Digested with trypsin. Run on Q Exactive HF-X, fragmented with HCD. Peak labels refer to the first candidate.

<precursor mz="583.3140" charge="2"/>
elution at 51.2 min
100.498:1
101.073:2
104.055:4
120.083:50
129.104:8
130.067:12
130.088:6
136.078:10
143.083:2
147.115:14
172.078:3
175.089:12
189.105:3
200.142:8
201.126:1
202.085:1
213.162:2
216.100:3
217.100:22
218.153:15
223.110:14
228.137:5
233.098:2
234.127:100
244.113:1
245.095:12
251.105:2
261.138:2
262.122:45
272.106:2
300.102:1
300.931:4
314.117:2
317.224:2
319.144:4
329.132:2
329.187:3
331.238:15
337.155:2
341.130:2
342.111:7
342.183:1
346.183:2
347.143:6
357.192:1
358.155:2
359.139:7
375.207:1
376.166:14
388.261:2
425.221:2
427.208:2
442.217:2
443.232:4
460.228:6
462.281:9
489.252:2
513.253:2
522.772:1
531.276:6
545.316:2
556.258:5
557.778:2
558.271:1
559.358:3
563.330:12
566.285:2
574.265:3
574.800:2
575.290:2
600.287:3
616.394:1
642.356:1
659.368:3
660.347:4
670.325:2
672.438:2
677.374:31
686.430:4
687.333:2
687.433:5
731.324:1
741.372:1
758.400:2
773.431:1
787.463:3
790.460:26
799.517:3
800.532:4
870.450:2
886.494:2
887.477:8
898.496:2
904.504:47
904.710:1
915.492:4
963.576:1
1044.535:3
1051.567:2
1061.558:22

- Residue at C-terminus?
  Lysine, written K.

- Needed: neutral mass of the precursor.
  Result 1164.613 Da; calc: (m/z − 1.00728) × 2.

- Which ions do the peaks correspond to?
  y1 147.12, y2 218.15, y3 331.24, y4 462.28, y5 563.33, y6 677.37, y7 790.46, y8 904.50, y9 1051.57, b2 262.12, b3 376.17, b4 489.25, y1-H2O 129.10, y1-NH3 130.09, y2-H2O 200.14, y2-NH3 201.13, y5-H2O 545.32, y6-H2O 659.37, y6-NH3 660.35, y7-NH3 773.43, y8-H2O 886.49, y8-NH3 887.48, b2-H2O 244.11, b2-NH3 245.10, b3-H2O 358.16, b3-NH3 359.14, a2 234.13, parent-NH3^2 574.80, int(NT) 216.10, int(NI) 228.14, int(TM) 233.10, int(NTM-H2O) 329.13, int(INT) 329.19, int(NIN) 342.18, int(TML) 346.18, int(NTM) 347.14, int(FNI) 375.21, int(NINT) 443.23, int(INTM) 460.23, imm(M) 104.06, imm(F) 120.08

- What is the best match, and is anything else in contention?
  NFNINTMLAK
Posterior probability: 99%
Alternatives: none found

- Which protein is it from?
  Tyrosine--tRNA ligase (tyrS, A0A2R8A3N8, Carnobacterium divergens), residues 141 to 150 (shared; other genes: 1).

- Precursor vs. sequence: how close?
  Since the calculated m/z is 583.3053, the error works out to +14.8 ppm.

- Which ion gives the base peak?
  Peak at m/z 234.127, assigned a2: the first 2 residues (NF), charge 1+, minus CO.